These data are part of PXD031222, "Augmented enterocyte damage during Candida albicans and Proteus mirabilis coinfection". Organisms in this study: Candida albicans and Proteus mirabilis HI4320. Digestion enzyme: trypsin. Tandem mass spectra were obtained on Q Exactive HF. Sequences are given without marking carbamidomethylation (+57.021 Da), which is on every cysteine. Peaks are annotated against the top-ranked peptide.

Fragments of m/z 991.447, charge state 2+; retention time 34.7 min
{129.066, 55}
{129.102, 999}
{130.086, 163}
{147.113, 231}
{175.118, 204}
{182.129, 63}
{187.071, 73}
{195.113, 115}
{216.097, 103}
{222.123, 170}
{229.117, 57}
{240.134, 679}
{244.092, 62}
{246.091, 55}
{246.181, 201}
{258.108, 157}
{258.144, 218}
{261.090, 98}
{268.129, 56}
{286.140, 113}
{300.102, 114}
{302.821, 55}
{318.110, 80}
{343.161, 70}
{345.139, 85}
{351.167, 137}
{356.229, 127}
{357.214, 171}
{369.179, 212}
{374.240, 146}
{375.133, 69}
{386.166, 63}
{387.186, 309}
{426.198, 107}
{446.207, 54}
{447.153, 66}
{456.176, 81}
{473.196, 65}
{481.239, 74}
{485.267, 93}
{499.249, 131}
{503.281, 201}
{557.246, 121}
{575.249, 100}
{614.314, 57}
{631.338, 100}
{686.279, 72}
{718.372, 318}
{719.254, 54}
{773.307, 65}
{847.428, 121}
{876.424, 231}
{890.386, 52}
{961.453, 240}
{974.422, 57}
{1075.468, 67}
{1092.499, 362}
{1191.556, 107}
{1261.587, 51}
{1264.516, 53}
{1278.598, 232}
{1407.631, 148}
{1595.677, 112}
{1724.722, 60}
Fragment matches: y1-H2O = 129.102, y1-NH3 = 130.086, y1 = 147.113, int EG = 187.071, int SQ = 216.097, b2-H2O = 240.134, int NE = 244.092, int MN = 246.091, y2 = 246.181, int QE = 258.108, b2 = 258.144, int ME = 261.090, int EGM-H2O = 300.102, int EGM = 318.110, int ESQ = 345.139, y3-H2O = 356.229, y3-NH3 = 357.214, b3-H2O = 369.179, y3 = 374.240, int MNE = 375.133, int QEQ = 386.166, b3 = 387.186, b4-H2O = 426.198, int KEGM = 446.207, int EGME = 447.153, int SQEQ = 473.196, y8 2+ = 481.239, y4-H2O = 485.267, y4 = 503.281, b5-H2O = 557.246, b5 = 575.249, y5-NH3 = 614.314, y5 = 631.338, b6-H2O = 686.279, y6 = 718.372, b7-H2O = 773.307, b8 = 890.386, y8 = 961.453, y9-NH3 = 1075.468, y9 = 1092.499, y10 = 1191.556, y11-NH3 = 1261.587, b11 = 1264.516, y11 = 1278.598, y12 = 1407.631, y14 = 1595.677, y15 = 1724.722
Peptide candidates:
- EKEGMESVMNESQEQVK (0.99)
Molecular formula: C79H132N22O33S2
Calculated mass: 1980.8769 Da
Matched intensity: 81%
Backbone bonds with an ion: 13 of 16
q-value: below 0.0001
From protein: Protein GrpE (grpE, B4F059)
Location: 16-32
Taxon: Proteus mirabilis
Measured neutral mass: 1980.879 Da
Order not shown by the fragments: E1-K2, G4-M5, N10-E11